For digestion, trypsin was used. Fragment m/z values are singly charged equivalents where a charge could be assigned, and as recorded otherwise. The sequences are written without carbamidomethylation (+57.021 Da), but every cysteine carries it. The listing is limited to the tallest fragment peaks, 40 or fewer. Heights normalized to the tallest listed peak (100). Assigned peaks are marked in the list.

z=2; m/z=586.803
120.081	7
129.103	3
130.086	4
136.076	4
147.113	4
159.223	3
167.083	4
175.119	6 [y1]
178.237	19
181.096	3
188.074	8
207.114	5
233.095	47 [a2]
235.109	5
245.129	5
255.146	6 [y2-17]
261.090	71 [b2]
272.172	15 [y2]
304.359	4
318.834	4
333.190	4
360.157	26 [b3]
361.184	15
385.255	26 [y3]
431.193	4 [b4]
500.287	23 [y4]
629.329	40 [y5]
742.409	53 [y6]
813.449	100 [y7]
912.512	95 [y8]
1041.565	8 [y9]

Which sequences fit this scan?
MEVALEDIPR 99%

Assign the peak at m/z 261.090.
The ion b2 gives the peak at m/z 261.090; it corresponds to the first 2 residues (ME), charge 1+.

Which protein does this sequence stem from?
DNA polymerase (LOC113492873, A0A7E5VDK4, Trichoplusia ni), residues 750 to 759.

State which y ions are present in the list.
y1, y2, y3, y4, y5, y6, y7, y8 and y9.